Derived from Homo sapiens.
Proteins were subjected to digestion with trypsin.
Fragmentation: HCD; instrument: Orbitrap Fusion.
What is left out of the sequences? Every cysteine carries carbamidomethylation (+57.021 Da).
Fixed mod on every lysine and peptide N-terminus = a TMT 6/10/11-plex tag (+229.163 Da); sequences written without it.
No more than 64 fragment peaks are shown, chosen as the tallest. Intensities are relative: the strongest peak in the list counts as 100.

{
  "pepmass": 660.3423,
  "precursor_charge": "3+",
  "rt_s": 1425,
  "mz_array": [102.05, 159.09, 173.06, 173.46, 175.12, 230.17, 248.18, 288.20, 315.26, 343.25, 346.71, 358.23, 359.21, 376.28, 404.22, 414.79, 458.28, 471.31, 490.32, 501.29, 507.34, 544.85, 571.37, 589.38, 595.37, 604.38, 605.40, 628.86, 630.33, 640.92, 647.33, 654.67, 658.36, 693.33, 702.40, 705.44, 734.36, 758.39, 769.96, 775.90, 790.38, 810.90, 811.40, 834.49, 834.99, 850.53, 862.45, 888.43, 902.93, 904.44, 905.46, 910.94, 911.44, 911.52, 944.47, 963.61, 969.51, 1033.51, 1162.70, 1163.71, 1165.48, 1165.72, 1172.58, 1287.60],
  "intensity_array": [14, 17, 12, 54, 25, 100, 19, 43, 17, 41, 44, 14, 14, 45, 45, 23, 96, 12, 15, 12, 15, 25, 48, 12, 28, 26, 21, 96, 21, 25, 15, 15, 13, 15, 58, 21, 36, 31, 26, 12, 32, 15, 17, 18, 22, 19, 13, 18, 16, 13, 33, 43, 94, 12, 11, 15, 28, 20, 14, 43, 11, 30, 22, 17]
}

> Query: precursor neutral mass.
The m/z less the proton mass (1.00728), all multiplied by 3, is 1978.005 Da.

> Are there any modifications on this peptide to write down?
Modifications to report: none.

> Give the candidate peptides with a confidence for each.
EAAEQWLDDCKR (99%)

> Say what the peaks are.
E immonium (102.05); W immonium (159.09); y1 (175.12); whole tag (230.17); y3^2 (346.71); b1 (359.21); y4^2 (404.22); b3 (501.29); b4 (630.33); parent-17^3 (654.67); b5 (758.39); y11^2 (810.90); y11^2 13C (811.40); b6 (944.47); b8 (1172.58); b9 (1287.60)